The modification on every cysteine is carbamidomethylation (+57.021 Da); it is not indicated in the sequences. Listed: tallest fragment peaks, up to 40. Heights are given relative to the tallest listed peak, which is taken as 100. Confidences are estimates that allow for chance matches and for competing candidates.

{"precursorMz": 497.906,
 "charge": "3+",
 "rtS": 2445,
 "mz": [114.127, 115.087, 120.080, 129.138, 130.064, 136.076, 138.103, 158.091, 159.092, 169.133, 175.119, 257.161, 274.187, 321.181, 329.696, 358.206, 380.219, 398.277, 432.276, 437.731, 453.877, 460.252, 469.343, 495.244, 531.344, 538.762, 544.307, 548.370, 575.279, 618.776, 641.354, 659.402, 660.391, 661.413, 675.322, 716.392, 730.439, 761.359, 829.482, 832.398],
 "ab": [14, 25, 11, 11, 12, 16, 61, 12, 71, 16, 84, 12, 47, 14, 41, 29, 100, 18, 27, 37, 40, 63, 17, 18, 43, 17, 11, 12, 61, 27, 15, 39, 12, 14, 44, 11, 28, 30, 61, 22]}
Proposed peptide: (me2)-NLCSDDTPMVRR, probability 0.90
Theoretical neutral mass: 1490.6970 Da; Share of listed intensity explained: 36%; Backbone bonds with an ion: 8 of 11; Precursor neutral mass: 1490.696 Da
Labelled peaks: 115.09 -> a1; 158.09 -> y1-NH3; 175.12 -> y1; 321.18 -> y5-NH3^2; 329.70 -> y5^2; 380.22 -> y6^2; 437.73 -> y7^2; 495.24 -> y8^2; 538.76 -> y9^2; 544.31 -> y4-NH3; 618.78 -> y10^2; 641.35 -> y5-NH3; 675.32 -> y11^2

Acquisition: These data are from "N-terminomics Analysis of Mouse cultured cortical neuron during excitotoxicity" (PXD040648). Sample organism: Mus musculus. Recorded for this sample: strain: C57BL/6; material: primary cortical neurons (embryonic, 7 days in vitro); medium: neurobasal medium with B27; extract: N-terminal peptide enrichment (TAILS); fraction: fraction 2. The sample was digested using trypsin. For these measurements the instrument was LTQ Orbitrap and fragmentation was done by HCD.